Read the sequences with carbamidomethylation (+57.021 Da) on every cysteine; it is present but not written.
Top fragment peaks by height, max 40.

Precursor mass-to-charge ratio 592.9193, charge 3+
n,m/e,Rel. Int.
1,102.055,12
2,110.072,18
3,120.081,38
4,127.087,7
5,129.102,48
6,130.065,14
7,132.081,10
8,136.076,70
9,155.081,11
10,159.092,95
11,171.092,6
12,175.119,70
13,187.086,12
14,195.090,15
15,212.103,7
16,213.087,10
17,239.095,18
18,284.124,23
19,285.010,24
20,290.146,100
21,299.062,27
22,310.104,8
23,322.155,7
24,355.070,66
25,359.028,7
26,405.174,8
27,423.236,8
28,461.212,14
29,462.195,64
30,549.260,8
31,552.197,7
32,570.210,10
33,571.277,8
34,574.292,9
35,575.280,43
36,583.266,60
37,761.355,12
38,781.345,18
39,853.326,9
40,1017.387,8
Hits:
1) GHCNTPGEYWLGN(deam)DR [99%]
Molecular formula: C75H105N23O26S
Calculated monoisotopic mass: 1775.7322 Da
Precursor mass error: +2.2 ppm
Intensity explained: 57%
Bond coverage: 9 of 14
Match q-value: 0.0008
Taxon: Salmo salar
Order taken from the database: G1-H2, C3-T5, P6-E8
Assigned peaks:
| m/z | ion |
|---|---|
| 102.055 | imm(E) |
| 110.072 | imm(H) |
| 127.087 | internal PG-CO |
| 136.076 | imm(Y) |
| 155.081 | internal PG |
| 159.092 | imm(W) |
| 175.119 | y1 |
| 195.090 | b2 |
| 284.124 | internal PGE |
| 290.146 | y2 |
| 405.174 | y3 |
| 462.195 | y4 |
| 552.197 | b5-H2O |
| 570.210 | b5 |
| 575.280 | y5 |
| 761.355 | y6 |
| 853.326 | b8 |

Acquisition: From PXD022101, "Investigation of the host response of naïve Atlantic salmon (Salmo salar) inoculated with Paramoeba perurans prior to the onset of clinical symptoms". Sample: Salmo salar. Sample conditions: material: blood serum. enzyme=trypsin. How were the spectra acquired? On Q Exactive, using HCD.